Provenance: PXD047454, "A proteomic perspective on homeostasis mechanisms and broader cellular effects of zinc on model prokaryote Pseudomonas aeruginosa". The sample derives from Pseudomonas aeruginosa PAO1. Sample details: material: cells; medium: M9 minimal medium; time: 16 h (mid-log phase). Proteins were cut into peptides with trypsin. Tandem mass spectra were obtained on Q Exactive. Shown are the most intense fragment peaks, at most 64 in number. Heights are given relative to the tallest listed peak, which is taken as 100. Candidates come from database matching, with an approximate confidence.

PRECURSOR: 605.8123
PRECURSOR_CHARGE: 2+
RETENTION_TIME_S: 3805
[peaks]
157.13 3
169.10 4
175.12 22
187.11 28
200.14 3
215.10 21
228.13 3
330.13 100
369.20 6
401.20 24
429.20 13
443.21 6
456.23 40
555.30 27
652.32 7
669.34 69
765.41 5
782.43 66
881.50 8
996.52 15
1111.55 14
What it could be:
#1 VDDVLNVSGHR - uncertain
#2 VDDVINVSGHR - uncertain
Peak assignments (top candidate):
175.12  y1
187.11  a2
200.14  LN-CO internal
215.10  b2
228.13  LN internal
330.13  b3
369.20  y3
401.20  a4
429.20  b4
443.21  DDVL internal
456.23  y4
555.30  y5
652.32  y6-NH3
669.34  y6
782.43  y7
881.50  y8
996.52  y9
1111.55  y10